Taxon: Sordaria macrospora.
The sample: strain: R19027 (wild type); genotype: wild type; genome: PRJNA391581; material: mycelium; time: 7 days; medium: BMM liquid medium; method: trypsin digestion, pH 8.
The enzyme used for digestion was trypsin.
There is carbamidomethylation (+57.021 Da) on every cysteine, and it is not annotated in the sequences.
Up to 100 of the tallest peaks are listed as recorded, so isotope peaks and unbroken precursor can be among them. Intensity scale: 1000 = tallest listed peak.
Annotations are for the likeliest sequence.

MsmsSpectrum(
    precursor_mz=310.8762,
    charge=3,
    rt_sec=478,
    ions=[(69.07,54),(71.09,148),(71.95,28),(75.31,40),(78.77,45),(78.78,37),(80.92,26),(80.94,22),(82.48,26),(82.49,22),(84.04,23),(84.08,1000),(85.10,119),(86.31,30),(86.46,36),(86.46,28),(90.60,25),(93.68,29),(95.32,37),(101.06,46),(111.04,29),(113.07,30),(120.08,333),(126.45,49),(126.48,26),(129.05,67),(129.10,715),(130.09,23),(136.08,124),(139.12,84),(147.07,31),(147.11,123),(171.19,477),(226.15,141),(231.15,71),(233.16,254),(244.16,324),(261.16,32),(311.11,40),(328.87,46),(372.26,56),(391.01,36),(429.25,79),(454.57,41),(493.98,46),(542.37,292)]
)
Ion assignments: 147.11 is y1 +K, 244.16 is y2 +P, 372.26 is y3 +K, 542.37 is y5 +GL, 129.10 is y1-18, 130.09 is y1-17, 226.15 is y2-18, 429.25 is b4-17, 84.08 is K-17 immonium, 120.08 is F immonium
Leading candidate: KFIGLKPK - very high
Mods: none
Elemental formula: C46H79N11O9
Error: +0.6 ppm
Share of listed intensity explained: 57%
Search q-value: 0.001
Organism: Sordaria macrospora
Precursor neutral mass: 929.607 Da